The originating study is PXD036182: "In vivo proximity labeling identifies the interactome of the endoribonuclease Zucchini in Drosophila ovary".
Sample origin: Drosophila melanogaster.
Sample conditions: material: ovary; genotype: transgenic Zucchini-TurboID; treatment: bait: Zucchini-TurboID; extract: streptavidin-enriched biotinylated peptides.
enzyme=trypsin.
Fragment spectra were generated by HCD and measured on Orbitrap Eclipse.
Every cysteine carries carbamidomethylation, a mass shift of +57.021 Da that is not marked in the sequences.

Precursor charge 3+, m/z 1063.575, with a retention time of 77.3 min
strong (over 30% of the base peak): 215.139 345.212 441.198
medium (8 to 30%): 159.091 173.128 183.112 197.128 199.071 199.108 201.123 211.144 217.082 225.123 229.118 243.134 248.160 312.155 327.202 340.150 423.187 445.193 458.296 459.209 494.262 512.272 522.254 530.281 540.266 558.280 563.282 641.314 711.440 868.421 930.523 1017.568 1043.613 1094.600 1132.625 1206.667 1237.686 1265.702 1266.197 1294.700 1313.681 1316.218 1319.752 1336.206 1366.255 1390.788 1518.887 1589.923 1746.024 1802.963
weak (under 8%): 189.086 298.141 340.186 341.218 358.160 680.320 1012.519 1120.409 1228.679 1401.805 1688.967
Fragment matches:
248.160 y2 +TK
345.212 y3 +P
458.296 y4 +I
930.523 y9
1043.613 y10 +L
1206.667 y11 +Y
1319.752 y12 +L
1390.788 y13 +A
1518.887 y14 +K
1589.923 y15 +A
1746.024 y17 +GV
1265.702 y24^2
1316.218 y25^2 +T
243.134 b2 +EL
358.160 b3 +D
459.209 b4 +T
558.280 b5 +V
327.202 y3-H2O
1228.679 y23-NH3^2
225.123 b2-H2O
340.150 b3-H2O
441.198 b4-H2O
540.266 b5-H2O
641.314 b6-H2O
215.139 a2
530.281 a5
173.128 TV-CO internal
183.112 TV-H2O internal
189.086 ST internal
199.071 DT-H2O internal
199.108 PT internal
201.123 TV internal
211.144 PL internal
217.082 DT internal
229.118 LD internal
340.186 PLE internal
159.091 imm(W)
1266.197 y24^2 13C
Hits:
1) ELDTVTGPLETTWGVAKALYLGNSTLIPTK - 99%
Modifications: none | Chemical formula: C145H234N34O46 | Calculated mass: 3187.7016 Da | Intensity explained: 70% | Bonds covered: 16 of 29 | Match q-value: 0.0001 | Species: Drosophila melanogaster | Precursor neutral mass: 3187.703 Da | Order not shown by the fragments: E1-L2, G7-W13, G14-V15, G22-L26, T29-K30